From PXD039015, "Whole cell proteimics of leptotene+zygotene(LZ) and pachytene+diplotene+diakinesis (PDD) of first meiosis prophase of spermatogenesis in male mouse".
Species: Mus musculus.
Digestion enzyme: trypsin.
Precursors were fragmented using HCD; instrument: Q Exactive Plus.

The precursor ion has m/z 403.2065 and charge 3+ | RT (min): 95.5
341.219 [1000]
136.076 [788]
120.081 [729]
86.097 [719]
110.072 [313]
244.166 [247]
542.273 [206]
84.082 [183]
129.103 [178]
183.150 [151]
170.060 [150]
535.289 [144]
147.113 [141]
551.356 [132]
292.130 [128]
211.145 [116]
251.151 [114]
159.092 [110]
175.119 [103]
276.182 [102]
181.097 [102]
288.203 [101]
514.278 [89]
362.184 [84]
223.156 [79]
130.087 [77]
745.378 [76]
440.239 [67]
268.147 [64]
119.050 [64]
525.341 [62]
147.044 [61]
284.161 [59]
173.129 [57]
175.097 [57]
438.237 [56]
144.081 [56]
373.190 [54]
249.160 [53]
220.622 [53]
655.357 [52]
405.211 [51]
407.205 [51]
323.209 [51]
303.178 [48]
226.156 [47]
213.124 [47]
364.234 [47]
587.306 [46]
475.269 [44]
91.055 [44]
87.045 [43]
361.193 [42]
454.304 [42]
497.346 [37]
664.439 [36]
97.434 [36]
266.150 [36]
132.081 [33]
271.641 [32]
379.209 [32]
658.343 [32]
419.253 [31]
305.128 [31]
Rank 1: WYLSAFHAGR - high, 99%
Modified residues: none; Formula: C58H78N16O13; Calculated monoisotopic mass: 1206.5934 Da; Organism: Mus musculus; Precursor neutral mass: 1206.598 Da; Residues whose order the peaks leave open: W1-L3, A8-G9
What each peak is:
  175.119 y1
  303.178 y3
  440.239 y4
  220.622 y4^2+
  587.306 y5
  658.343 y6
  745.378 y7
  373.190 y7^2+
  86.097 imm. L/I
  110.072 imm. H
  120.081 imm. F
  136.076 imm. Y
  159.092 imm. W